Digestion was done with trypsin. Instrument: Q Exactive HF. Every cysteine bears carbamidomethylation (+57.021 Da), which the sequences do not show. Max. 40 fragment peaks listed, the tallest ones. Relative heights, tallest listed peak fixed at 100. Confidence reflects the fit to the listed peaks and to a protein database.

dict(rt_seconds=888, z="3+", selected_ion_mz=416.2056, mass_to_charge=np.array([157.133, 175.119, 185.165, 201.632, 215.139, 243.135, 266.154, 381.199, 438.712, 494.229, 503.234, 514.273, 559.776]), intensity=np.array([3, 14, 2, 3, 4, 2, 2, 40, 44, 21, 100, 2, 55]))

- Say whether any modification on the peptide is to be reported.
  Yes. Modification(s): deamidation on Q8.

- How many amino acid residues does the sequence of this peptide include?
  Peptide length = 11 residues.

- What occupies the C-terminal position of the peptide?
  R, arginine.

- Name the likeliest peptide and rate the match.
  {"GAIEDTEQ[Deamidated]ARR": "very high, 98%"}

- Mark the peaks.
  y1 = 175.12, y3(2+) = 201.63, IE-CO internal = 215.14, IE internal = 243.14, y4(2+) = 266.15, y6(2+) = 381.20, y7(2+) = 438.71, y8-H2O(2+) = 494.23, y8(2+) = 503.23, y4-NH3 = 514.27, y9(2+) = 559.78

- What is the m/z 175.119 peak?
  mz=175.119; ion=y1; description=the last residue (R), charge 1+

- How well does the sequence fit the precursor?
  Calculation gives m/z 416.2056, hence an error of 0.0 ppm.

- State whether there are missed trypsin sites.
  The chain stayed uncut after R10, which makes 1.

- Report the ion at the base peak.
  m/z 503.234 corresponds to y8(2+), i.e. the last 8 residues (EDTEQARR), charge 2+.